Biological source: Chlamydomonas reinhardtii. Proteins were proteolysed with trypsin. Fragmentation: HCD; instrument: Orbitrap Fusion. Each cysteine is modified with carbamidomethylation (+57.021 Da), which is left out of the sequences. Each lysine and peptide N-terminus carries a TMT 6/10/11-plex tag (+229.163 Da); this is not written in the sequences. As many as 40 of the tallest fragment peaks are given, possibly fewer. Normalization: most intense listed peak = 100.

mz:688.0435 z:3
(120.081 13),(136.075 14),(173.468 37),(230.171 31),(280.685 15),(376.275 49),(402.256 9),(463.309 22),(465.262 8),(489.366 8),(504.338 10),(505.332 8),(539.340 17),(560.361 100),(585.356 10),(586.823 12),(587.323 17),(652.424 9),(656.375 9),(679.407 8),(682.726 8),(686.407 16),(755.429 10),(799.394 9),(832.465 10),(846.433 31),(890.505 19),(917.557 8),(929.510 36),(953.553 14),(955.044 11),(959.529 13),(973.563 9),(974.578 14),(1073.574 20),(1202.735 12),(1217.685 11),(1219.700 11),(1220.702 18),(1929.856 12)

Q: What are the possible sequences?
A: GALGGTCLNVGCIPSK
Assignment confidence: near certain

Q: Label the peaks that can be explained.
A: 376.275 -> y1 | 463.309 -> y2 | 560.361 -> y3 | 280.685 -> y3++ | 890.505 -> y6 | 585.356 -> b5 | 686.407 -> b6 | 846.433 -> b7 | 959.529 -> b8 | 1073.574 -> b9 | 230.171 -> tag ion

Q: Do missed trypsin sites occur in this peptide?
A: None.

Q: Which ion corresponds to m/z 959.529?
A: That peak, m/z 959.529, is b8: the first 8 residues (GALGGTCL), charge 1+.